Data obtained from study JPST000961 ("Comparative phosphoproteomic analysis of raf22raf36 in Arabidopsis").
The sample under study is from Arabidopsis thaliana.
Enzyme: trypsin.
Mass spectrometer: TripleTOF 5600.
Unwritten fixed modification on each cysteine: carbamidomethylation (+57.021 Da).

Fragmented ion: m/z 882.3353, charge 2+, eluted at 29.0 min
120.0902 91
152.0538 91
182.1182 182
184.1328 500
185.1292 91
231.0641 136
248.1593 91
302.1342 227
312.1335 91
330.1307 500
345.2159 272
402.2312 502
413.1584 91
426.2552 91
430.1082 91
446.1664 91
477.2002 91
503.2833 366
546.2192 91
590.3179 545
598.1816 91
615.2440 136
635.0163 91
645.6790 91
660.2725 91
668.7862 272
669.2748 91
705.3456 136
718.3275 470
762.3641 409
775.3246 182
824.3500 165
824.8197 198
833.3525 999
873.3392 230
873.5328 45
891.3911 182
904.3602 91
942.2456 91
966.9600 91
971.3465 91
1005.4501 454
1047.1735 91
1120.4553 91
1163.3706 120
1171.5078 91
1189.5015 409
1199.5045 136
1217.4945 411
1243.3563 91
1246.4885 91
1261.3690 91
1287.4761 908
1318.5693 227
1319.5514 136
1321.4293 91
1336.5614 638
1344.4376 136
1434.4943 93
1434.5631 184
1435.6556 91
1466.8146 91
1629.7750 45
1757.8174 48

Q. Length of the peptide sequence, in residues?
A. It contains 16 residues.

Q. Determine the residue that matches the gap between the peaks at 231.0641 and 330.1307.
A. Observed difference: 99.0666. Matching residue: valine (V). Residue mass: 99.0684.

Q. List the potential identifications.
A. {"DDVFS[+79.9663]DNEGDSTGPTK": 0.99}

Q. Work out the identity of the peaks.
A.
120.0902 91 ?
152.0538 91 ?
182.1182 182 ?
184.1328 500 ?
185.1292 91 ?
231.0641 136 b2
248.1593 91 y2
302.1342 227 a3
312.1335 91 ?
330.1307 500 b3
345.2159 272 y3
402.2312 502 y4
413.1584 91 ?
426.2552 91 ?
430.1082 91 ?
446.1664 91 ?
477.2002 91 b4
503.2833 366 y5
546.2192 91 b5-H3PO4
590.3179 545 y6
598.1816 91 ?
615.2440 136 ?
635.0163 91 ?
645.6790 91 ?
660.2725 91 ?
668.7862 272 y13-H3PO4++
669.2748 91 ?
705.3456 136 y7
718.3275 470 y14-H3PO4++
762.3641 409 y8
775.3246 182 ?
824.3500 165 ?
824.8197 198 y15++
833.3525 999 prec-H3PO4++
873.3392 230 prec-H2O++
873.5328 45 ?
891.3911 182 y9
904.3602 91 ?
942.2456 91 ?
966.9600 91 ?
971.3465 91 ?
1005.4501 454 y10
1047.1735 91 ?
1120.4553 91 y11
1163.3706 120 ?
1171.5078 91 ?
1189.5015 409 y12-H3PO4
1199.5045 136 ?
1217.4945 411 ?
1243.3563 91 b11-H2O
1246.4885 91 ?
1261.3690 91 b11
1287.4761 908 y12
1318.5693 227 ?
1319.5514 136 ?
1321.4293 91 ?
1336.5614 638 y13-H3PO4
1344.4376 136 b12-H2O
1434.4943 93 ?
1434.5631 184 y13
1435.6556 91 y14-H3PO4
1466.8146 91 ?
1629.7750 45 ?
1757.8174 48 ?